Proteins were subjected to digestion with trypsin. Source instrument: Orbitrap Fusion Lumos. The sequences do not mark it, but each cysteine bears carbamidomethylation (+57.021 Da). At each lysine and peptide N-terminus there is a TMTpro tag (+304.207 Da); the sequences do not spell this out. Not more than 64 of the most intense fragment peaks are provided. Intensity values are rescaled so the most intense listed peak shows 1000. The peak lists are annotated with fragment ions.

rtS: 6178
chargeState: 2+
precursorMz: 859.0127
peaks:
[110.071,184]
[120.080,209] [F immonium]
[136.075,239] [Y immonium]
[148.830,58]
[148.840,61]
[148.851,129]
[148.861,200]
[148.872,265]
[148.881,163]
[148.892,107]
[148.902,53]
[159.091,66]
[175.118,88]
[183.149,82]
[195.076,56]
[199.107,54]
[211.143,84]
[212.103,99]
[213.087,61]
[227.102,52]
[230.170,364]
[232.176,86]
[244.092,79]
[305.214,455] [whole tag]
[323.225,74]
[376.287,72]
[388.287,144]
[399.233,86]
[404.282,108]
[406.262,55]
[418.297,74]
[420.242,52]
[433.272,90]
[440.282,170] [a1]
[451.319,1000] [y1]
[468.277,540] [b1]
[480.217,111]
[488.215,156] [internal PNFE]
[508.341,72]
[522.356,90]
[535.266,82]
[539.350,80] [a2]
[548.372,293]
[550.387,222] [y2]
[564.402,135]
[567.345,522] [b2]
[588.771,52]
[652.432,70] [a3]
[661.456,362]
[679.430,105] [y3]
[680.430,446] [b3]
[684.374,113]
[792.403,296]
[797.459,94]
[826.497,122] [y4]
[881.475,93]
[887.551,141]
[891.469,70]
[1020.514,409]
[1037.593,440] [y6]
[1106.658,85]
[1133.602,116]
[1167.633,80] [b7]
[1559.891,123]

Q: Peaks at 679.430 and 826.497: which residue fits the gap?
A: For a gap of 147.067, the match is phenylalanine (F), with residue mass 147.068.

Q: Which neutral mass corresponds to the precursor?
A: From (m/z − 1.00728) × 2 we get 1716.011 Da.

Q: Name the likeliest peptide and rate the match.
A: YVLPNFEVK, probability 0.99

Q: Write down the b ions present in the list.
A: b1, b2, b3 and b7.

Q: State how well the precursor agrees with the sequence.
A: The theoretical value, m/z 859.0126, yields a relative error of +0.1 ppm.